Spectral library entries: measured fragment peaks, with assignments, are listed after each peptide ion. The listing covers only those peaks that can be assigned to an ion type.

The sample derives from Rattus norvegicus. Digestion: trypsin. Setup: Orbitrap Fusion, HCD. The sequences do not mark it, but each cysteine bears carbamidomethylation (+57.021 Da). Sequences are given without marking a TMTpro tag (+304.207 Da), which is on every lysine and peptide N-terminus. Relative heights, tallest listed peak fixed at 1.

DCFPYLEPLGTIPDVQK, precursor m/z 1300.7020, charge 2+
213.087 (0.053) int PD
233.128 (0.082) int PY-CO
261.123 (0.121) int PY
268.166 (0.070) int PLG
305.214 (0.362) tag ion
369.213 (0.094) int PLGT
374.208 (0.071) int PYL
420.241 (0.625) b1
440.213 (0.087) int PDVQ
451.320 (0.800) y1
503.250 (0.101) int PYLE
552.277 (0.202) a2
579.378 (0.340) y2
580.272 (0.513) b2
678.446 (0.525) y3
699.345 (0.521) a3
727.340 (0.737) b3
793.479 (0.055) y4
824.394 (0.143) b4
890.526 (1.000) y5
959.461 (0.128) a5
987.456 (0.236) b5
1003.610 (0.127) y6
1100.537 (0.185) b6
1161.677 (0.065) y8
1162.683 (0.071) y8 isotope
1229.583 (0.347) b7
1371.817 (0.188) y10
Conf.: confident, 99%